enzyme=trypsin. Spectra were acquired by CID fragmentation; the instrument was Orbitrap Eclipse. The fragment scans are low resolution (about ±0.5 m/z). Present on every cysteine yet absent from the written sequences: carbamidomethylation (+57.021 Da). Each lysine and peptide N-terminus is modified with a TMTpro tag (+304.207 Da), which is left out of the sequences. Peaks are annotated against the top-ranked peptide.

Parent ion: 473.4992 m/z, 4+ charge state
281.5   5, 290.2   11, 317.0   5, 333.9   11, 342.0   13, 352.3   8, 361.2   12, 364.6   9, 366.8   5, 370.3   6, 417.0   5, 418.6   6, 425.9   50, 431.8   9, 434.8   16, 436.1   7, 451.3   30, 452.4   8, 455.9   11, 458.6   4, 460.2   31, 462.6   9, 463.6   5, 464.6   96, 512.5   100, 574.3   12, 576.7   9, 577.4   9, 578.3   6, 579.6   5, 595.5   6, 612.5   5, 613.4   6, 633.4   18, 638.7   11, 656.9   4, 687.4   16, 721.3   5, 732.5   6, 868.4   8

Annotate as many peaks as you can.
290.2 is y2 2+ | 333.9 is y3 2+ | 425.9 is b5-H2O 2+ | 434.8 is b5 2+ | 436.1 is b1 | 451.3 is y1 | 452.4 is y1 13C | 512.5 is y6 2+ | 576.7 is y7 2+ | 613.4 is b8 2+ | 656.9 is b9 2+ | 868.4 is b5

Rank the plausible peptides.
MDSTEPPYSQK
Probability: 0.99

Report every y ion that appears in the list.
y1, y2, y3, y6 and y7.